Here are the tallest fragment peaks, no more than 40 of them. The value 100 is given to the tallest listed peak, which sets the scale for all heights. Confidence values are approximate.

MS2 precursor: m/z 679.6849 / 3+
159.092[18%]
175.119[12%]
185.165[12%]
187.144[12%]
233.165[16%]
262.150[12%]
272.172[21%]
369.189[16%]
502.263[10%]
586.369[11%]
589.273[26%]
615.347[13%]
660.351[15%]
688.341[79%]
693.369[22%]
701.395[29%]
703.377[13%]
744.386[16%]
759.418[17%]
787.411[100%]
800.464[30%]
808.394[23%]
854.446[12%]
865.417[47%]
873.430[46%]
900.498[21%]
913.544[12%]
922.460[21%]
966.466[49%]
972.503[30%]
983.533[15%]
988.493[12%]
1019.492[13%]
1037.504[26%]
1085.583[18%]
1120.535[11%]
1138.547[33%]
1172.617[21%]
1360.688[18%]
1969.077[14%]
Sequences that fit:
1) SDPDGKAPDQLLVDLVAQR [90%]
Modifications: none | Formula: C87H145N25O31 | Monoisotopic mass: 2036.0538 Da | Intensity explained: 10% | Cleavages seen: 5 of 18 | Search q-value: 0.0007 | Order taken from the database: S1-L11, L15-Q18
Annotated peaks:
159.092[18%] [?]
175.119[12%] [y1]
185.165[12%] [?]
187.144[12%] [?]
233.165[16%] [?]
262.150[12%] [?]
272.172[21%] [?]
369.189[16%] [?]
502.263[10%] [?]
586.369[11%] [y5]
589.273[26%] [?]
615.347[13%] [?]
660.351[15%] [?]
688.341[79%] [?]
693.369[22%] [?]
701.395[29%] [y6]
703.377[13%] [?]
744.386[16%] [?]
759.418[17%] [?]
787.411[100%] [?]
800.464[30%] [y7]
808.394[23%] [?]
854.446[12%] [?]
865.417[47%] [?]
873.430[46%] [?]
900.498[21%] [?]
913.544[12%] [y8]
922.460[21%] [?]
966.466[49%] [?]
972.503[30%] [?]
983.533[15%] [?]
988.493[12%] [?]
1019.492[13%] [?]
1037.504[26%] [?]
1085.583[18%] [?]
1120.535[11%] [?]
1138.547[33%] [?]
1172.617[21%] [?]
1360.688[18%] [?]
1969.077[14%] [?]

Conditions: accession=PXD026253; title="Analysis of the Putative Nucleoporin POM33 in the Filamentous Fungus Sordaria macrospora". organism=Sordaria macrospora. The sample: material: mycelium; medium: biomalt maize medium (BMM), liquid; time: 3 days growth; extract: anti-TagRFP-T pulldown, in-gel tryptic digest. Protein cleavage by trypsin. Instrument for these spectra: Q Exactive HF. The software merged each recognised isotope cluster into one peak at charge 1.